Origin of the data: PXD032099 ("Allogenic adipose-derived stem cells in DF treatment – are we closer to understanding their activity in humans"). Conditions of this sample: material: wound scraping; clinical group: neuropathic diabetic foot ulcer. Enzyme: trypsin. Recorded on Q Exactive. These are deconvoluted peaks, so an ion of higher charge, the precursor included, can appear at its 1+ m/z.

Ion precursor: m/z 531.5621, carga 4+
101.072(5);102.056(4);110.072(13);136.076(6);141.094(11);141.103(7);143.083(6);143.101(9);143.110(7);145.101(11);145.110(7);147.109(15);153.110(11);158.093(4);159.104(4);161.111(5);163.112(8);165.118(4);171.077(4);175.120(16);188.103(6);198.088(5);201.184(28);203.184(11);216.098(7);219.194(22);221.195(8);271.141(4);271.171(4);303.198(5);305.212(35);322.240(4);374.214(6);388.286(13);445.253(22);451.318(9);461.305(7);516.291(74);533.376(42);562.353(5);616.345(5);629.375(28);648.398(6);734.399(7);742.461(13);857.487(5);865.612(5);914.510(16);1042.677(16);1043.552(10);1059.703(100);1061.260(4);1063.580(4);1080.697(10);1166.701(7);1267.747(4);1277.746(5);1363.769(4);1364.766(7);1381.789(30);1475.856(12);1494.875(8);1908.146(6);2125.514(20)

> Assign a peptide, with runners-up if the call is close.
* NTK(itraq8)K(itraq8)EGDLIAAQAR (0.99)

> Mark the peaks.
175.120 = y1, 374.214 = y3, 445.253 = y4, 516.291 = y5, 629.375 = y6, 742.461 = y7, 857.487 = y8, 914.510 = y9, 1043.552 = y10, 1475.856 = y11, 1908.146 = y12, 216.098 = b2, 648.398 = b3, 1080.697 = b4, 1381.789 = b7, 1494.875 = b8, 158.093 = y1-NH3, 198.088 = b2-H2O, 1363.769 = b7-H2O, 1364.766 = b7-NH3, 188.103 = a2, 271.141 = internal AAQ, 734.399 = internal K(itraq8)EGD, 101.072 = immonium Q, 102.056 = immonium E, 305.212 = intact tag